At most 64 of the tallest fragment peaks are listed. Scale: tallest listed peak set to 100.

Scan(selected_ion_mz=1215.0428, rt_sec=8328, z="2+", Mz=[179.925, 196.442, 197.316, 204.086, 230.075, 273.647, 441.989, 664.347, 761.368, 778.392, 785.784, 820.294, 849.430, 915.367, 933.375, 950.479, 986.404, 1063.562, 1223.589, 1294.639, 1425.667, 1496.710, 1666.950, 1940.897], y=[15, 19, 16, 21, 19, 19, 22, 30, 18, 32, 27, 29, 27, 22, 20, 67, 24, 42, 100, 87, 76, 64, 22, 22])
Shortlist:
1) TGNESDDTLAMAC[Carbamidomethyl]LTANC[Carbamidomethyl]LLMK, probability 0.99
Molecular formula: C97H165N27O37S4 | Calculated monoisotopic mass: 2428.0743 Da | Precursor error: -1.3 ppm | Protein: Plakophilin 1b (PKP1, A0A671YUV4) | Residues: 657-678
Fragment assignments: y10 1223.59, y11 1294.64, y12 1425.67, y8 950.48, y13 1496.71, y9 1063.56, y6 778.39, y5 664.35, b8 820.29, y7 849.43, b10-H2O 986.40, b9-H2O 915.37, y17 1940.90, b9 933.38, y6-NH3 761.37

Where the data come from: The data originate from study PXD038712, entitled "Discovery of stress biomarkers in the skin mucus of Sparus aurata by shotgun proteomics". Material from Sparus aurata was analysed. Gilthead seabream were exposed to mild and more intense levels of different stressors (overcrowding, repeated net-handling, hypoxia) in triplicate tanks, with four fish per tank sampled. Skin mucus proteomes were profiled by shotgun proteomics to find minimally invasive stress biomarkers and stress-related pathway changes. Recorded for this sample: material: skin mucus; treatment: hypoxia. The enzyme used for digestion was trypsin. MS used: Q Exactive.